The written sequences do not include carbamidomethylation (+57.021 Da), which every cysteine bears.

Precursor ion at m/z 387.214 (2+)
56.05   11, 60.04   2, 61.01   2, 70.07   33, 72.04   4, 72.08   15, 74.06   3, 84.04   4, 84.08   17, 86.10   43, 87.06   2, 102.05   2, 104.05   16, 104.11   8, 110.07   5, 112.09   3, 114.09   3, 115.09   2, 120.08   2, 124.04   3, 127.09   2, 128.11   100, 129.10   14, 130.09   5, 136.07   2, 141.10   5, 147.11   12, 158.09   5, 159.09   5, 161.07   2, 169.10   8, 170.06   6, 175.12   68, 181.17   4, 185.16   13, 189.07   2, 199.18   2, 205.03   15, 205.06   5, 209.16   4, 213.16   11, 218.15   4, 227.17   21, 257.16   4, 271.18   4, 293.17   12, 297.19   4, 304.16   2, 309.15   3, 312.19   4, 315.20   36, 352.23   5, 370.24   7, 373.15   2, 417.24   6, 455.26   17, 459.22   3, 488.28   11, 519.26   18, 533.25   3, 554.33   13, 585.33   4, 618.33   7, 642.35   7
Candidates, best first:
1. [Acetyl]-LVGM[Oxidation]PAK [strong, 90%]
Elemental formula: C34H60N8O10S | Theoretical neutral mass: 772.4153 Da | Bonds covered: 6 of 6 | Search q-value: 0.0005 | Source protein: Stress-70 protein, mitochondrial (Hspa9, P38647) | Location: 100-106 | Residues the ladder does not order: none
Assignments:
56.05   11 <?>, 60.04   2 <?>, 61.01   2 <?>, 70.07   33 <imm. P>, 72.04   4 <?>, 72.08   15 <imm. V>, 74.06   3 <?>, 84.04   4 <?>, 84.08   17 <imm. K-NH3>, 86.10   43 <imm. L/I>, 87.06   2 <?>, 102.05   2 <?>, 104.05   16 <imm. M>, 104.11   8 <?>, 110.07   5 <?>, 112.09   3 <?>, 114.09   3 <?>, 115.09   2 <?>, 120.08   2 <?>, 124.04   3 <?>, 127.09   2 <?>, 128.11   100 <a1>, 129.10   14 <y1-H2O>, 130.09   5 <y1-NH3>, 136.07   2 <?>, 141.10   5 <internal PA-CO>, 147.11   12 <y1>, 158.09   5 <?>, 159.09   5 <?>, 161.07   2 <?>, 169.10   8 <internal PA>, 170.06   6 <?>, 175.12   68 <?>, 181.17   4 <?>, 185.16   13 <?>, 189.07   2 <?>, 199.18   2 <?>, 205.03   15 <?>, 205.06   5 <internal GM[Oxidation]>, 209.16   4 <?>, 213.16   11 <?>, 218.15   4 <y2>, 227.17   21 <a2>, 257.16   4 <?>, 271.18   4 <?>, 293.17   12 <?>, 297.19   4 <y3-H2O>, 304.16   2 <?>, 309.15   3 <?>, 312.19   4 <b3>, 315.20   36 <y3>, 352.23   5 <?>, 370.24   7 <?>, 373.15   2 <internal GM[Oxidation]PA>, 417.24   6 <?>, 455.26   17 <y5-CH4SO>, 459.22   3 <b4>, 488.28   11 <?>, 519.26   18 <y5>, 533.25   3 <?>, 554.33   13 <y6-CH4SO>, 585.33   4 <?>, 618.33   7 <y6>, 642.35   7 <?>

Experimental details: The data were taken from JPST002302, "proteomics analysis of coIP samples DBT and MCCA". Sampled organism(s): Mus musculus. Conditions of this sample: genotype: wild type; treatment: anti-DBT antibody pull-down. The sample was digested using trypsin. Acquisition details: instrument Q Exactive, fragmentation HCD.